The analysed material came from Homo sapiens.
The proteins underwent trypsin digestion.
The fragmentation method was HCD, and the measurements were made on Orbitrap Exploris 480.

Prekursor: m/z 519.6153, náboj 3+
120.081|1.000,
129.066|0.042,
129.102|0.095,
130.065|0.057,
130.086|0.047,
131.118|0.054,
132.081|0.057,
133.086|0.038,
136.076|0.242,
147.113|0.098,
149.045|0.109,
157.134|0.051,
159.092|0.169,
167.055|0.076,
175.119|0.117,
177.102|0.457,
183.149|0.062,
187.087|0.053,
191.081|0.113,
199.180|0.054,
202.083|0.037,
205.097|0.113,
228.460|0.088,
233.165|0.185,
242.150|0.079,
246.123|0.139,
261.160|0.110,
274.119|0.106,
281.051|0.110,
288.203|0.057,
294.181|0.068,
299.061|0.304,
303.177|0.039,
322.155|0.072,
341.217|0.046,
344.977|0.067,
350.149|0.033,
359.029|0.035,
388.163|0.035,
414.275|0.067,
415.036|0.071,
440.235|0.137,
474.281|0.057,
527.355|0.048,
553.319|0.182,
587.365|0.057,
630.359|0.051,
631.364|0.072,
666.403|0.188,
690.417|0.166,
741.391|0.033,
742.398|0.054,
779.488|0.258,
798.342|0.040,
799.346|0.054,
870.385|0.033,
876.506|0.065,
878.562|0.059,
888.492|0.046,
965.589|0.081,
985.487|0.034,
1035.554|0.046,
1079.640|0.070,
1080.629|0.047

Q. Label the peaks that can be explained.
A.
175.119	y1
303.177	y2
440.235	y3
553.319	y4
666.403	y5
779.488	y6
878.562	y7
965.589	y8
1079.640	y9
205.097	b2
187.087	b2-18
274.119	b3-18
177.102	a2
202.083	int(NS)
388.163	int(SWN)
120.081	imm F
159.092	imm W

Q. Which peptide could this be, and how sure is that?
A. GFSWNSVLIIHQR
Certainty: 99%